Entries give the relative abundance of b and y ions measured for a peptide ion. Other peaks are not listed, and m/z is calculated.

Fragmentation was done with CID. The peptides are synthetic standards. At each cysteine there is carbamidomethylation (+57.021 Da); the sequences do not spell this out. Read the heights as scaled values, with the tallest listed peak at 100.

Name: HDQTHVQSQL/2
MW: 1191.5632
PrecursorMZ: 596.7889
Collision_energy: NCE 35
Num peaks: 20
253.093 7 b(2)
260.160 5 y(2)
310.133 1 b(5)²⁺
347.193 15 y(3)
359.667 3 b(6)²⁺
381.152 3 b(3)
423.696 21 b(7)²⁺
467.212 13 b(8)²⁺
475.251 32 y(4)
482.199 5 b(4)
531.242 100 b(9)²⁺
574.320 16 y(5)
619.258 20 b(5)
711.378 7 y(6)
718.327 48 b(6)
812.426 3 y(7)
846.385 44 b(7)
933.417 11 b(8)
940.485 7 y(8)
1055.512 4 y(9)

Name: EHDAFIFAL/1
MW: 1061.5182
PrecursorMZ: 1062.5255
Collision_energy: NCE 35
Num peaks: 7
453.173 3 b(4)
600.241 16 b(5)
681.397 2 y(6)
713.325 54 b(6)
860.394 49 b(7)
931.431 100 b(8)
933.483 1 y(8)

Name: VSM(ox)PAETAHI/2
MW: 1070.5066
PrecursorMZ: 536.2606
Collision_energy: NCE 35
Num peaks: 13
269.161 1 y(2)
334.143 8 b(3)
441.246 9 y(4)
443.210 47 y(8)²⁺
470.713 8 b(9)²⁺
486.726 14 y(9)²⁺
502.233 2 b(5)
570.288 4 y(5)
631.276 5 b(6)
641.325 2 y(6)
738.378 100 y(7)
885.413 6 y(8)
972.445 1 y(9)